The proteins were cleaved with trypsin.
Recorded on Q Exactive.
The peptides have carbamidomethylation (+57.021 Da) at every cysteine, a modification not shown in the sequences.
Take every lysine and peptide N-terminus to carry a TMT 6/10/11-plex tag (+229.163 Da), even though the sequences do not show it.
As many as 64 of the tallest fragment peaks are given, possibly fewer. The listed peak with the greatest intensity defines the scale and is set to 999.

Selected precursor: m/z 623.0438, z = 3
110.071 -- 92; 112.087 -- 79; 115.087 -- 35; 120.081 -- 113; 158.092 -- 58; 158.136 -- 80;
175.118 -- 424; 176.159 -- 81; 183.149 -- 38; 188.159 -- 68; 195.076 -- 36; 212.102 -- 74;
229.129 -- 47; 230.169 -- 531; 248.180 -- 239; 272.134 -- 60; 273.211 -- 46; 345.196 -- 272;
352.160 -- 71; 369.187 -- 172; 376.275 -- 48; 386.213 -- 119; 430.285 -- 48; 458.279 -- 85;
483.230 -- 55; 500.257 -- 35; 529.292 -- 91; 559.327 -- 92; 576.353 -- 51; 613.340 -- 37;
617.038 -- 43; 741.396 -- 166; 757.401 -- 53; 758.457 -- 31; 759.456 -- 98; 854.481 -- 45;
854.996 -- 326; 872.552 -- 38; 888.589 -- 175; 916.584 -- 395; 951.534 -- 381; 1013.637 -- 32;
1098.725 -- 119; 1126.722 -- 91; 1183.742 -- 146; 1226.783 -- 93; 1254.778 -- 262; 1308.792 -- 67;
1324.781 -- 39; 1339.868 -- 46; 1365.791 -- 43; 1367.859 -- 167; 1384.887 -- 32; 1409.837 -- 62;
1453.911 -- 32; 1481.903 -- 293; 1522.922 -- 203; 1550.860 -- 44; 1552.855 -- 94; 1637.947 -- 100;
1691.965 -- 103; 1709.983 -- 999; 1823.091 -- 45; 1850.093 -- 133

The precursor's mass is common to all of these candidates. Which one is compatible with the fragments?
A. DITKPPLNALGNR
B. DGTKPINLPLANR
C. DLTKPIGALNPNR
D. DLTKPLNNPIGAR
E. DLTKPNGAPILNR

C; DLTKPIGALNPNR. b and y ions matched to peaks: 11 for A, 3 for B, 20 for C, 13 for D and 11 for E.

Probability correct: 99%
Ions assigned: tag ion (230.169), y1 (175.118), b4 (916.584), y9 (951.534), b10 (1481.903), b1 (345.196), b8 (1254.778), y12 (1522.922), a4 (888.589), y3-NH3 (369.187), b9 (1367.859), y7 (741.396), b7 (1183.742), y3 (386.213), a6 (1098.725), a8 (1226.783), b3 (559.327), b6 (1126.722), b2 (458.279), imm R-NH3 (112.087), int(NP) (212.102), y10 (1308.792), y11 (1409.837), y2-NH3 (272.134), y1-NH3 (158.092), y4-NH3 (483.230), a2 (430.285), a9 (1339.868), y8 (854.481), p-H2O³⁺ (617.038), y5 (613.340), y4 (500.257), a10 (1453.911), b5 (1013.637)